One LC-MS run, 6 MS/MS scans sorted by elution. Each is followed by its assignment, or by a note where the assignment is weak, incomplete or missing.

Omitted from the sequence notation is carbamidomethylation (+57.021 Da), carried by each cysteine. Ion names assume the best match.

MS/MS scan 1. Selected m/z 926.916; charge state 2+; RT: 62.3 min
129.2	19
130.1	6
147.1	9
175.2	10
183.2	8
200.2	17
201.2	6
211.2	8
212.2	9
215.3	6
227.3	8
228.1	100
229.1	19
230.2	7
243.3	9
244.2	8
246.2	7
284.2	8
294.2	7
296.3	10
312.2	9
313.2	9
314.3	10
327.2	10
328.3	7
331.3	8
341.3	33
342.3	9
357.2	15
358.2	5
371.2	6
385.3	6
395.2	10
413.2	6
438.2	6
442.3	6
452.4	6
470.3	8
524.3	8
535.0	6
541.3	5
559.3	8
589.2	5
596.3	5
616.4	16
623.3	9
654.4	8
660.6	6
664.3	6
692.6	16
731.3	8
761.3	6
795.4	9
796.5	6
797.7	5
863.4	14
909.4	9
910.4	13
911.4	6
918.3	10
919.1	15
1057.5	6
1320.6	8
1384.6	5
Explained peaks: 147.1: y1, 294.2: y2, 395.2: y3, 524.3: y4, 623.3: y5, 795.4: y7, 910.4: y8, 1057.5: y9, 692.6: y12^2, 228.1: b2, 341.3: b3, 470.3: b4, 129.2: y1-18, 211.2: b2-17, 452.4: b4-18, 664.3: b6-17, 200.2: a2, 442.3: a4, 918.3: p-18^2, 911.4: y8 13C
Best candidate: LNIEPNDFN(deam)GDVETM(ox)K 0.98
Molecular formula: C78H121N19O31S
Backbone bonds with an ion: 11 of 15
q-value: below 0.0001

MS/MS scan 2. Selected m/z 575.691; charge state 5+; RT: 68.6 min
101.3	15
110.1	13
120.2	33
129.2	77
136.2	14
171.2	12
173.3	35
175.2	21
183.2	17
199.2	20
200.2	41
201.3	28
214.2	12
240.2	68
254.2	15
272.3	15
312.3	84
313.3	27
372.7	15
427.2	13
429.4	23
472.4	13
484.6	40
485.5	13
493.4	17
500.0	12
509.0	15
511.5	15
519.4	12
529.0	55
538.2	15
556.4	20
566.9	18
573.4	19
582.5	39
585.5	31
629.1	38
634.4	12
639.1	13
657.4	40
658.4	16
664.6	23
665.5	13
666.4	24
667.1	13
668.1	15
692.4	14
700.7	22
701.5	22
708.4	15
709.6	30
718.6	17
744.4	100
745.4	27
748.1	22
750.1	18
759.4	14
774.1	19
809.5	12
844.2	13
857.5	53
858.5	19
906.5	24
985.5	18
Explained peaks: 175.2: y1, 312.3: y2, 427.2: y3, 214.2: y3^2, 556.4: y4, 657.4: y5, 744.4: y6, 857.5: y7, 429.4: y7^2, 985.5: y8, 493.4: y8^2, 529.0: y9^2, 585.5: y10^2, 629.1: y11^2, 664.6: y12^2, 509.0: b8^2, 582.5: b9^2, 709.6: b12^2, 774.1: b13^2, 809.5: b14^2, 240.2: b2-18, 844.2: b15-18^2, 110.1: imm. H, 120.2: imm. F, 136.2: imm. Y, 658.4: y5 13C, 745.4: y6 13C, 858.5: y7 13C
Best candidate: EKPTFIYHFPASQASLAQISTEDHR isolated at M+1 0.99
Molecular formula: C129H193N35O40
Backbone bonds with an ion: 15 of 24
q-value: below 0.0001

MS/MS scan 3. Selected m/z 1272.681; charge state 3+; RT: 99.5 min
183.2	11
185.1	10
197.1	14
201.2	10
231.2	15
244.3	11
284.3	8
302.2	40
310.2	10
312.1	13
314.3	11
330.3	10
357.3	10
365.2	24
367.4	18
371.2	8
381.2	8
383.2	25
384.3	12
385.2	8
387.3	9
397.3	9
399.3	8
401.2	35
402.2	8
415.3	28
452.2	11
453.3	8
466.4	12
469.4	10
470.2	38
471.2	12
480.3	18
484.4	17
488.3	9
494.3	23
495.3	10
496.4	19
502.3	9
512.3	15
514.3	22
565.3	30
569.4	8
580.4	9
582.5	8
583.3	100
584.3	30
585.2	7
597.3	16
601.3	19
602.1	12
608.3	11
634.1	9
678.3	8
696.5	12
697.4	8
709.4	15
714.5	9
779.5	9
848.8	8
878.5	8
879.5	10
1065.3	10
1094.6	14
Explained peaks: 244.3: y2, 357.3: y3, 494.3: y4, 608.3: y6, 709.4: y7, 879.5: y9, 201.2: b2, 401.2: b4, 514.3: b5, 601.3: b6, 714.5: b7, 183.2: b2-18, 312.1: b3-18, 383.2: b4-18, 583.3: b6-18, 302.2: a3, 402.2: b4 13C, 495.3: y4 13C, 584.3: b6-18 13C
Best candidate: VTEALSIPVIGIGAGNVTDGQILVM(ox)HDAFGITGGHIPK isolated at M+2 0.90
Molecular formula: C170H277N45O52S
Backbone bonds with an ion: 11 of 37
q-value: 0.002

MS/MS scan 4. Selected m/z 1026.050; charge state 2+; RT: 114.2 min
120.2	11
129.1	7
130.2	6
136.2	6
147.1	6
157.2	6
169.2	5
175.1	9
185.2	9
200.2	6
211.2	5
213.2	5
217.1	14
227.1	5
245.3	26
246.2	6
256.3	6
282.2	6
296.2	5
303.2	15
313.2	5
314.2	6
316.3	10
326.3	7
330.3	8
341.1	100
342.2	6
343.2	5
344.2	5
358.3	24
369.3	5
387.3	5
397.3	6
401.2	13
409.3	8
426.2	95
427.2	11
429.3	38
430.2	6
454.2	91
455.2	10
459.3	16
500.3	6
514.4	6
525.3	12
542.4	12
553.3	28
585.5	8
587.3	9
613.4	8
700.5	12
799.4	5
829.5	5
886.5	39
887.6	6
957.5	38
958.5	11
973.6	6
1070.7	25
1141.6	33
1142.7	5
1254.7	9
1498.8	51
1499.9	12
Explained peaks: 175.1: y1, 303.2: y3, 459.3: y5, 587.3: y6, 700.5: y7, 829.5: y8, 886.5: y9, 957.5: y10, 1070.7: y11, 1141.6: y12, 1254.7: y13, 1498.8: y15, 799.4: y16^2, 227.1: b2, 341.1: b3, 454.2: b4, 553.3: b5, 157.2: y1-18, 313.2: a3, 426.2: a4, 525.3: a5, 120.2: imm. F, 455.2: b4 13C, 887.6: y9 13C, 958.5: y10 13C, 1142.7: y12 13C, 1499.9: y15 13C
Best candidate: ED(-h2o)NLVPFIAIAGEIQGVGAR 0.65; else E(-h2o)DNLVPFIAIAGEIQGVGAR 0.15
The fragments leave the site open.

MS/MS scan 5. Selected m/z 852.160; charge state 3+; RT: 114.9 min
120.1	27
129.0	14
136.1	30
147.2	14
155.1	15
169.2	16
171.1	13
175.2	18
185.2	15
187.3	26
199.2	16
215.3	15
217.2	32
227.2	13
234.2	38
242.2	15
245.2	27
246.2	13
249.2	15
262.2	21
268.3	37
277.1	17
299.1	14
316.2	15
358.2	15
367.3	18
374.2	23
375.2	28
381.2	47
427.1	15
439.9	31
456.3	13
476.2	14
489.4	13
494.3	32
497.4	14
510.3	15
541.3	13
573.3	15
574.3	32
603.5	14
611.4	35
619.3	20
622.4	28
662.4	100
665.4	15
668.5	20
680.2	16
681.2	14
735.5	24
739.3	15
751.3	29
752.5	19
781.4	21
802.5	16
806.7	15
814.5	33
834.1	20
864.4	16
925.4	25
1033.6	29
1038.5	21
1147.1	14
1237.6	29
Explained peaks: 147.2: y1, 814.5: y7, 662.4: y12^2, 155.1: b2, 268.3: b3, 381.2: b4, 494.3: b5, 622.4: b6, 735.5: b7, 806.7: b8, 1033.6: b10, 665.4: b13^2
Best candidate: (+26)-AGLLLQLANLPTPPESVPINMLVK 0.90
Backbone bonds with an ion: 12 of 23
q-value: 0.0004

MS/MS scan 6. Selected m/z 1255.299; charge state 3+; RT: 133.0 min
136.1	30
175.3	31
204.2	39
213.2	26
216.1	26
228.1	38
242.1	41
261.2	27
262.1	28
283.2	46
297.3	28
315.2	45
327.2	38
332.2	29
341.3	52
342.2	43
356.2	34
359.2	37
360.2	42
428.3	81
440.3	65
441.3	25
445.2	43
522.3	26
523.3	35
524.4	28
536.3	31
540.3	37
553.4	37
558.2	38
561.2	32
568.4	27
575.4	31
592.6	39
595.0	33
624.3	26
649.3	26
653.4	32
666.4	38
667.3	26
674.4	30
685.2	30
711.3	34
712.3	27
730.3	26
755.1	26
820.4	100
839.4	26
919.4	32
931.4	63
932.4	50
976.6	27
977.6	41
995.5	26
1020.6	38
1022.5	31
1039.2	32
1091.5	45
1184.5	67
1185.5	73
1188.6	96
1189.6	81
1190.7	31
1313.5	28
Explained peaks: 175.3: y1, 360.2: y3, 523.3: y4, 262.1: y4^2, 624.3: y5, 711.3: y6, 931.4: y8, 1184.5: y11, 1313.5: y12, 1185.5: y21^2, 242.1: b2, 136.1: imm. Y
Best candidate: LQPGQGAEIADTVIQNLLM(ox)NLNVEPGVGYSTYGQR isolated at M+2 0.75

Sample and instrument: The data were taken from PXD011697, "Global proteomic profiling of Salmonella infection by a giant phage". The sample originates from Salmonella phage SPN3US. enzyme=trypsin. Spectra from Orbitrap Fusion Lumos. Fragment tolerance: 0.5 m/z.